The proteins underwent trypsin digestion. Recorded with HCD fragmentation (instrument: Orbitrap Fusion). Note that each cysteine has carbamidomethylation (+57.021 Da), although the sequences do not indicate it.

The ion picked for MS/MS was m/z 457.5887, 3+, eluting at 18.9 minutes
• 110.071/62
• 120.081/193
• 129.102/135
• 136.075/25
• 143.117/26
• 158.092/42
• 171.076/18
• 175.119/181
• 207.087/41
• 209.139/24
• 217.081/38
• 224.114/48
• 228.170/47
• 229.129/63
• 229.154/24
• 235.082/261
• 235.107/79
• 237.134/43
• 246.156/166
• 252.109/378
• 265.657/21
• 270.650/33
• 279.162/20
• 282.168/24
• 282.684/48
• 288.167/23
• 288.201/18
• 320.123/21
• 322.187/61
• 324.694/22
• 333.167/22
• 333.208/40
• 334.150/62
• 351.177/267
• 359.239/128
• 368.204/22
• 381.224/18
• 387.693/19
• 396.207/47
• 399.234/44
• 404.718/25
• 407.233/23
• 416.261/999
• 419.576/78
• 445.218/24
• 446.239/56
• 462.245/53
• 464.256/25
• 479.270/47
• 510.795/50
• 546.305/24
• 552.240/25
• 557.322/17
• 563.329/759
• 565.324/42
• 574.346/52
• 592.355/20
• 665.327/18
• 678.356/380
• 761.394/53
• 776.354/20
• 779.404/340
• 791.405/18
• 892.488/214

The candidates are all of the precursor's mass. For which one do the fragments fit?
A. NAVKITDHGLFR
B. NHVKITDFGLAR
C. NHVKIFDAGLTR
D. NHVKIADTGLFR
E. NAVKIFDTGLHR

Select B (NHVKITDFGLAR).

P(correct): 99%
Assigned peaks: 175.119 [y1] | 246.156 [y2] | 359.239 [y3] | 416.261 [y4] | 563.329 [y5] | 282.168 [y5++] | 678.356 [y6] | 779.404 [y7] | 892.488 [y8] | 510.795 [y9++] | 419.576 [y11+++] | 252.109 [b2] | 351.177 [b3] | 479.270 [b4] | 592.355 [b5] | 404.718 [b7++] | 158.092 [y1-NH3] | 229.129 [y2-NH3] | 399.234 [y4-NH3] | 546.305 [y5-NH3] | 761.394 [y7-H2O] | 235.082 [b2-NH3] | 333.167 [b3-H2O] | 334.150 [b3-NH3] | 462.245 [b4-NH3] | 574.346 [b5-H2O] | 288.167 [b5-NH3++] | 791.405 [b7-NH3] | 396.207 [b7-NH3++] | 224.114 [a2] | 209.139 [int. HV-CO] | 217.081 [int. TD] | 228.170 [int. VK] | 237.134 [int. HV] | 320.123 [int. DFG] | 110.071 [immonium H] | 120.081 [immonium F]